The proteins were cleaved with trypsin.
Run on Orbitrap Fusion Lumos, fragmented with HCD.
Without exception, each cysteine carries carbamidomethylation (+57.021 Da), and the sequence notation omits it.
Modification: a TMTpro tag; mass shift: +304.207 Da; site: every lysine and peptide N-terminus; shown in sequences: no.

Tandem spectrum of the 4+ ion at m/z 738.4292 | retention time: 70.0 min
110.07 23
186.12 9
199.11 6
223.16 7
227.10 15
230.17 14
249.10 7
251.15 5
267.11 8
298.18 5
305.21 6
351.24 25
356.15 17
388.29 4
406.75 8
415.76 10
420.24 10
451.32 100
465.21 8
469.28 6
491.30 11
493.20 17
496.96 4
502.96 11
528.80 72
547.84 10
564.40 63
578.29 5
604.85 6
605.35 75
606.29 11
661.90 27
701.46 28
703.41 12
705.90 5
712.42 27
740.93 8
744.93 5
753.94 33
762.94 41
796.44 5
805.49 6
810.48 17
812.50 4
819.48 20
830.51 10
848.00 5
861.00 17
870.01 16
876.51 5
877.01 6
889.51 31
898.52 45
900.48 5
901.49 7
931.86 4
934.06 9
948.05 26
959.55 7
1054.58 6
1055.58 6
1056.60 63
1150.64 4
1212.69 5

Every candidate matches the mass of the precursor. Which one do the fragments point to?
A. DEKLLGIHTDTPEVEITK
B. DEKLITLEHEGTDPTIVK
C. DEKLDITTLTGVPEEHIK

C = DEKLDITTLTGVPEEHIK. Matched b and y ion counts: 4 for A, 4 for B and 22 for C.

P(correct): 99%
Peak identities: y1 (451.32), y2 (564.40), y3 (701.46), y3++ (351.24), y4 (830.51), y4++ (415.76), y5 (959.55), y6 (1056.60), y6++ (528.80), y8 (1212.69), b1 (420.24), b3++ (491.30), b4++ (547.84), b5++ (605.35), b6++ (661.90), b7++ (712.42), b8++ (762.94), b9++ (819.48), b10++ (870.01), b11++ (898.52), b12++ (948.05), b16+++ (796.44), y4-H2O (812.50), y4-H2O++ (406.75), b7-H2O++ (703.41), b8-H2O++ (753.94), b9-H2O++ (810.48), b10-H2O++ (861.00), b11-H2O++ (889.51), int PE-CO (199.11), int HI-CO (223.16), int PE (227.10), int EH-H2O (249.10), int HI (251.15), int EH (267.11), int PEE (356.15), int PEEH (493.20), int PEEHI (606.29), H immonium (110.07), tag ion (305.21)